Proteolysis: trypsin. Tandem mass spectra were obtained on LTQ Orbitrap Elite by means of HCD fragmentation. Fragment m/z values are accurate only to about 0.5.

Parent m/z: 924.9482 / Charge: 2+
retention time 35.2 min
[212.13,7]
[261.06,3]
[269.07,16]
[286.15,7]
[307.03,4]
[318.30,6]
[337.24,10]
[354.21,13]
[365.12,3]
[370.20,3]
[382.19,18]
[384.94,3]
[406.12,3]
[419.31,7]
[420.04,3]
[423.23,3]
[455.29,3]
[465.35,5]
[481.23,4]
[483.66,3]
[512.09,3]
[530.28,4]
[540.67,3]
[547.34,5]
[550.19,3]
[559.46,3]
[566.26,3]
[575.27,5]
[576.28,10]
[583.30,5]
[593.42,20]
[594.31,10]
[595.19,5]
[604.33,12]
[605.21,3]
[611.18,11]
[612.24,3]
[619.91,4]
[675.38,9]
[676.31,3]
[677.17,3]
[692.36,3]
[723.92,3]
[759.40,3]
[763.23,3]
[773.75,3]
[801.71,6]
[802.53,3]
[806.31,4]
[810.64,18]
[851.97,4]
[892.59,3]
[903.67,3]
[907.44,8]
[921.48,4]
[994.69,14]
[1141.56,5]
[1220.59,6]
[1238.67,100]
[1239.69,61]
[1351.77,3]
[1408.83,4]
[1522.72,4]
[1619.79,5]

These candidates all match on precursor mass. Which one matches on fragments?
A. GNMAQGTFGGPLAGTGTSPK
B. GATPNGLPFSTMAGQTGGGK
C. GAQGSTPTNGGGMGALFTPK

Option B.

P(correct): 0.99
Peaks accounted for: b3-H2O 212.13, y3 261.06, y4 318.30, y5 419.31, b5-H2O 423.23, b6-NH3 481.23, y6-NH3 530.28, y6 547.34, a7 583.30, b7-H2O 593.42, y7 604.33, y7 iso1 605.21, b7 or y13-H2O++ 611.18, y13++ 619.91, y8 675.38, y8 iso1 676.31, y9 806.31, y17++ 810.64, y10 907.44, y11 994.69, y12 1141.56, y13-H2O 1220.59, y13 1238.67, y13 iso1 1239.69, y14 1351.77, y15 1408.83, y16 1522.72, y17 1619.79